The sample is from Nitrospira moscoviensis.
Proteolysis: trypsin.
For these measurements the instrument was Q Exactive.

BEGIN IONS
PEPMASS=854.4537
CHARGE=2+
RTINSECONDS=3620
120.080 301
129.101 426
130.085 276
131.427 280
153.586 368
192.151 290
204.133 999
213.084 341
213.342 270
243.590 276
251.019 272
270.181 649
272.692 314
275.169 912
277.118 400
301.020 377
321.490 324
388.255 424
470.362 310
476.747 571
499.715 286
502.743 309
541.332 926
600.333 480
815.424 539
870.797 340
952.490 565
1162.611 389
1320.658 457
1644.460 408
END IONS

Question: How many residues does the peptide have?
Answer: 17 residues.

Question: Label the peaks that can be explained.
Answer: 204.133 y2, 275.169 y3, 388.255 y4, 600.333 y6, 815.424 y9, 952.490 y10, 476.747 y10(2+), 1162.611 y12, 270.181 b3, 1320.658 b13, 130.085 y1-17, 129.101 a2, 277.118 FE internal, 120.080 imm F

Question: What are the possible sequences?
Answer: VGLFEPIHGSAPDIAGK (secure)

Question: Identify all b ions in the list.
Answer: b3 and b13.

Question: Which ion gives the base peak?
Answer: What appears at m/z 204.133 is y2, namely the last 2 residues (GK), charge 1+.

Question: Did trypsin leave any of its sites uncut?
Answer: No, none.